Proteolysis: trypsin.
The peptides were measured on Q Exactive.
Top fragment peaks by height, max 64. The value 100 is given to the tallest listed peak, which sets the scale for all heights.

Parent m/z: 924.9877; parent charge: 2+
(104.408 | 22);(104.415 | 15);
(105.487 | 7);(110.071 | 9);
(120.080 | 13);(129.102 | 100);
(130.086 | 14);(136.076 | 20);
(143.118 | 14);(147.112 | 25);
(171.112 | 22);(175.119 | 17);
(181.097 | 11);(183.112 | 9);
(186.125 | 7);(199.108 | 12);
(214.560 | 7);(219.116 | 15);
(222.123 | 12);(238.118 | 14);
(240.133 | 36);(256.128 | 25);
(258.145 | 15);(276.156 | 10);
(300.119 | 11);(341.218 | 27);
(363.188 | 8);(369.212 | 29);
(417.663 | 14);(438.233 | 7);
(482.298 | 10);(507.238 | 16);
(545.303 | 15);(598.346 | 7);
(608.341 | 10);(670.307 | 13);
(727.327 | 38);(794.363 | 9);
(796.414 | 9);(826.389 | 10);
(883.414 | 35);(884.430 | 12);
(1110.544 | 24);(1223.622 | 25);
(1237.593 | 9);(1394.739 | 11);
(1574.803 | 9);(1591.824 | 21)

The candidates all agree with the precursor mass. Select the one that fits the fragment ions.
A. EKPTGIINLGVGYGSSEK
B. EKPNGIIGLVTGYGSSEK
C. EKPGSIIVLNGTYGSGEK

Answer: A
Matched b and y ions per candidate: 13 for A, 9 for B and 5 for C.

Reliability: 0.99
Fragment assignments: 147.112 -> y1; 276.156 -> y2; 363.188 -> y3; 507.238 -> y5; 670.307 -> y6; 727.327 -> y7; 826.389 -> y8; 883.414 -> y9; 1110.544 -> y11; 1223.622 -> y12; 1591.824 -> y16; 796.414 -> y16^2; 258.145 -> b2; 129.102 -> y1-H2O; 130.086 -> y1-NH3; 1574.803 -> y16-NH3; 240.133 -> b2-H2O; 438.233 -> b4-H2O; 608.341 -> b6-H2O; 143.118 -> internal GI-CO; 171.112 -> internal GI; 181.097 -> internal PT-H2O; 199.108 -> internal PT; 238.118 -> internal PTG-H2O; 256.128 -> internal PTG; 341.218 -> internal IIN; 369.212 -> internal PTGI; 482.298 -> internal PTGII; 136.076 -> imm Y